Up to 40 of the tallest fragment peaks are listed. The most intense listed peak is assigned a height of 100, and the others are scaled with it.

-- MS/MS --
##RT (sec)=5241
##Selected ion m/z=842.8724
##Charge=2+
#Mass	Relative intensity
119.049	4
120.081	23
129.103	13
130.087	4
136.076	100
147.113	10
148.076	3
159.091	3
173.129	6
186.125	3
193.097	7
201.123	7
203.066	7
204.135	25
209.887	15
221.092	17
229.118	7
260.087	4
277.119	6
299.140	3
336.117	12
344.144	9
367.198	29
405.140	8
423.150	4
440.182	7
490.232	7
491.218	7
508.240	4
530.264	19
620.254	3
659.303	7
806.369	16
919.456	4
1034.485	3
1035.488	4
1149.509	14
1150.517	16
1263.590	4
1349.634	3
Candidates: {"YGDSIDDIFEYYGK": 0.99}
PTMs: none
Chemical formula: C78H105N15O27
Mass error: -0.1 ppm
Cleavages seen: 12 of 13
Source protein: DNA repair protein RecN (recN, Q18B72)
Position in protein: 319-332
Taxon: Clostridioides difficile
Order not fixed by the main ion series: Y1-G2
Assigned peaks: imm F 120.081 | y1-H2O 129.103 | y1-NH3 130.087 | imm Y 136.076 | y1 147.113 | int(SI-CO) 173.129 | y2-H2O 186.125 | a2 193.097 | int(SI) 201.123 | int(DS) 203.066 | y2 204.135 | b2 221.092 | int(ID) 229.118 | int(GDS) 260.087 | int(FE) 277.119 | b3 336.117 | int(IDD) 344.144 | y3 367.198 | b4-H2O 405.140 | b4 423.150 | int(FEY) 440.182 | y4 530.264 | y5 659.303 | y6 806.369 | y7 919.456 | y8 1034.485 | y9 1149.509 | y9 isotope 1150.517 | y11 1349.634

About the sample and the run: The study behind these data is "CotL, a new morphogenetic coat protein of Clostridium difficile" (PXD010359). Material from Clostridioides difficile 630 was analysed. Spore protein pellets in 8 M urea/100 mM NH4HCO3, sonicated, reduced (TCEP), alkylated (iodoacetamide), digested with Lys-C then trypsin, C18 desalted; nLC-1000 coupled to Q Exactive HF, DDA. Recorded for this sample: strain: 630; material: spores; extract: total spore proteins, urea 8 M. The protein sample was treated with trypsin for digestion. MS/MS on Q Exactive HF, fragmentation by HCD.